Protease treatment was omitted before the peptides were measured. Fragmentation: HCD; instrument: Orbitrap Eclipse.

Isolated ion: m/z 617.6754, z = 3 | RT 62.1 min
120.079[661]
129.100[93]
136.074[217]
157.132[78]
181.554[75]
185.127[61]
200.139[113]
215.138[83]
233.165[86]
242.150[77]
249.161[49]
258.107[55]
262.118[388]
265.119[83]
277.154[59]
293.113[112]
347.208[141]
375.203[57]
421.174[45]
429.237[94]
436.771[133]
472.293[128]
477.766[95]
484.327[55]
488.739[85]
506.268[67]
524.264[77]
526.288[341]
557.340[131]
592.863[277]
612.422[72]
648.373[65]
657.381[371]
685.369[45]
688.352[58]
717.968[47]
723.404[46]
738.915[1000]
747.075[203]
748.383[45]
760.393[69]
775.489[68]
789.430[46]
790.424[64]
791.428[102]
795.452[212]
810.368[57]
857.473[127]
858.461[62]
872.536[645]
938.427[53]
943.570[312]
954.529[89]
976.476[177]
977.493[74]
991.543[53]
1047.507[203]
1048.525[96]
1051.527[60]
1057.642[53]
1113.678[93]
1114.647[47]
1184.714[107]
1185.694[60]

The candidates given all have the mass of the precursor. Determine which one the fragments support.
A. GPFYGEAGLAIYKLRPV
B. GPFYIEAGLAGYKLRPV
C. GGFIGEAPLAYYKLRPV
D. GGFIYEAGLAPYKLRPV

Final answer: D, GGFIYEAGLAPYKLRPV.

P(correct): 99%
Peak annotations:
  738.915 y13 2+
  120.079 imm(F)
  872.536 y7
  262.118 b3
  657.381 y12 2+
  943.570 y8
  592.863 y11 2+
  136.074 imm(Y)
  795.452 y14 2+
  347.208 a4
  436.771 y7 2+
  557.340 y10 2+
  472.293 y8 2+
  293.113 internal YE
  1184.714 y11
  1113.678 y10
  265.119 internal YE-CO
  215.138 y2
  157.132 internal LA-CO
  242.150 internal AGL
  612.422 y5
  775.489 y6
  648.373 y12-H2O 2+
  858.461 b16-H2O 2+
  185.127 internal LA
  277.154 internal IY
  375.203 b4
  258.107 internal EAG
  484.327 y4
  249.161 internal IY-CO
  421.174 internal YEAG